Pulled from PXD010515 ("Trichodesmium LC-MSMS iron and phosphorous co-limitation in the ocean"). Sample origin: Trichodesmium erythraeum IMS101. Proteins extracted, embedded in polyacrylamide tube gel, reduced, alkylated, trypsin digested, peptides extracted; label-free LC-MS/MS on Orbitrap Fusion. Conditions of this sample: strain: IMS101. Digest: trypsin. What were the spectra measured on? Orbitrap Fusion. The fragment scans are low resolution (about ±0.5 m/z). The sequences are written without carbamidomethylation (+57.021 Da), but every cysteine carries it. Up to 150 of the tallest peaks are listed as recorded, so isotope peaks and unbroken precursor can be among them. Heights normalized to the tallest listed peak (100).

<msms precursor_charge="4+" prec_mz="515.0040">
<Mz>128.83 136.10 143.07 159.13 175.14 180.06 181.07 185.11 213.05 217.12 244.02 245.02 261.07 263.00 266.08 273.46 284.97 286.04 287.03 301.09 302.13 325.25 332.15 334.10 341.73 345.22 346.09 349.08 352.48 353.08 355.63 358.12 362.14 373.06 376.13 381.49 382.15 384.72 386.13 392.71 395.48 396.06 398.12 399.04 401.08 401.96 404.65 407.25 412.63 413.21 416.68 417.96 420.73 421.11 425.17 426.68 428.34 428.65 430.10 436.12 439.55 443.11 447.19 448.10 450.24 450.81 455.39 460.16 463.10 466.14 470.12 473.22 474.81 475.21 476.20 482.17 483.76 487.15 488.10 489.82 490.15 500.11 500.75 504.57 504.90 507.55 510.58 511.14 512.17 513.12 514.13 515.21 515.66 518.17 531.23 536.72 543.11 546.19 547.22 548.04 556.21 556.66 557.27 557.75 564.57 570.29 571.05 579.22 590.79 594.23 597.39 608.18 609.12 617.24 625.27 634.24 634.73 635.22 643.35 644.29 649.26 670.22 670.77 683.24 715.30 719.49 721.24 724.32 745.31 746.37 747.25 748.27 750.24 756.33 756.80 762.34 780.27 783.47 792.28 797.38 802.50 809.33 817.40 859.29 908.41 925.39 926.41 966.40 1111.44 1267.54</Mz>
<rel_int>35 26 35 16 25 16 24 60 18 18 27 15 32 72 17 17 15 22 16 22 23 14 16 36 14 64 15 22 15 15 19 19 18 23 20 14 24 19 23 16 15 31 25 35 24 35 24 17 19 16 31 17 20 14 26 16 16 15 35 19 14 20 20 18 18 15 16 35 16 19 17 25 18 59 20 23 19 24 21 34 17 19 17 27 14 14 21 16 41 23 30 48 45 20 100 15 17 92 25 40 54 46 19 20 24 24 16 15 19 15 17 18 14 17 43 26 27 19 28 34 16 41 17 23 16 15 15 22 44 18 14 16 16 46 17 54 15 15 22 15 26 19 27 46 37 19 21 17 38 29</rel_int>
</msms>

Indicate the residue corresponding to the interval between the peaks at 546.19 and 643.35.
The interval measures 97.16 and matches proline (P), residue mass 97.05.

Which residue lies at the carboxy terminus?
K, lysine.

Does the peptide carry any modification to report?
Yes. Mods: oxidation on M3 and oxidation on M7.

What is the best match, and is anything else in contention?
VIM[Oxidation]DAPM[Oxidation]GVSVYHINHNK (near certain)

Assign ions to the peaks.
[(136.10, "immonium Y"), (185.11, "a2"), (213.05, "b2"), (244.02, "y2-NH3"), (261.07, "y2"), (332.15, "a3"), (398.12, "y3"), (475.21, "b4"), (476.20, "b4 13C"), (512.17, "y4"), (546.19, "b5"), (547.22, "b5 13C"), (556.21, "y9 2+"), (625.27, "y5"), (634.24, "y11 2+"), (643.35, "b6"), (756.33, "y13 2+"), (762.34, "y6"), (925.39, "y7"), (1111.44, "y9"), (1267.54, "y11")]

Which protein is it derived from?
Pathogenesis-related transcriptional factor and ERF (Tery_4536, Q10W58), residues 53 to 70.

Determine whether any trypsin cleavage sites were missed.
No, none.

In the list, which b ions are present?
b2, b4, b5 and b6.